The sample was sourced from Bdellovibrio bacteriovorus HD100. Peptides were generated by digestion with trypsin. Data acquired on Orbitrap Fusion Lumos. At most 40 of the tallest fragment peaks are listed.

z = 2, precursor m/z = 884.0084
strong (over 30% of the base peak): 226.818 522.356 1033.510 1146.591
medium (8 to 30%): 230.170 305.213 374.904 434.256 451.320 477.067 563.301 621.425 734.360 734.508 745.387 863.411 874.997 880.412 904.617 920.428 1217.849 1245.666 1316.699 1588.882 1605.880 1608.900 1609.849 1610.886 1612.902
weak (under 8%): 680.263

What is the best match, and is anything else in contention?
(+304.21)-EEGNEGILVAK(+304.21)
Confidence in the match: high

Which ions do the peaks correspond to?
451.320 is y1; 522.356 is y2; 621.425 is y3; 734.508 is y4; 904.617 is y6; 434.256 is b1; 563.301 is b2; 734.360 is b4; 863.411 is b5; 920.428 is b6; 1033.510 is b7; 1146.591 is b8; 1245.666 is b9; 1316.699 is b10; 874.997 is precursor-H2O++; 305.213 is cleaved tag

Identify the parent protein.
Class III signal peptide-containing protein (B9G79_05695, A0A1Z3N6L6), residues 33 to 43.

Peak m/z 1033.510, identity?
The identity of the m/z 1033.510 peak is b7: the first 7 residues (EEGNEGI), charge 1+.